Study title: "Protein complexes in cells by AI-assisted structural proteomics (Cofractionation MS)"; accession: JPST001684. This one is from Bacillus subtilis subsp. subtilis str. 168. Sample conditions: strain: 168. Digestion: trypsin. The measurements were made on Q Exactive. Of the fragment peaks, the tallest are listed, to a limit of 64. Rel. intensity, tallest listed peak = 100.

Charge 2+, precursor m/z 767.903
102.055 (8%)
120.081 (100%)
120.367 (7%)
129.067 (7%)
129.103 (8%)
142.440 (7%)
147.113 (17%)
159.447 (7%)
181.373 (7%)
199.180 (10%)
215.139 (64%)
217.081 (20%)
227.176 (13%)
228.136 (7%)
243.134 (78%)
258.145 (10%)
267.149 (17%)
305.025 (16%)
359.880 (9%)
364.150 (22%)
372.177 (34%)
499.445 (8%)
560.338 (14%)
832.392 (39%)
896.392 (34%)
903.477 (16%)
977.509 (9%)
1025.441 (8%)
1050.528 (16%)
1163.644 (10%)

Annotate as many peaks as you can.
y1+ (147.113), y5+ (560.338), y8+ (903.477), y10+ (1163.644), b2+ (243.134), b3+ (372.177), y1-H2O+ (129.103), y2-NH3+ (258.145), a2+ (215.139), int VQ (228.136), imm. E (102.055), imm. F (120.081)

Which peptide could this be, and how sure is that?
LEELFDEVSVVQK - almost certain, 99%

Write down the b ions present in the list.
b2 and b3.

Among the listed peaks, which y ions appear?
y1, y5, y8 and y10.

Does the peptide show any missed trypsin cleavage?
The peptide contains none.

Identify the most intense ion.
m/z 120.081 is assigned as imm. F, that is, the immonium ion of phenylalanine.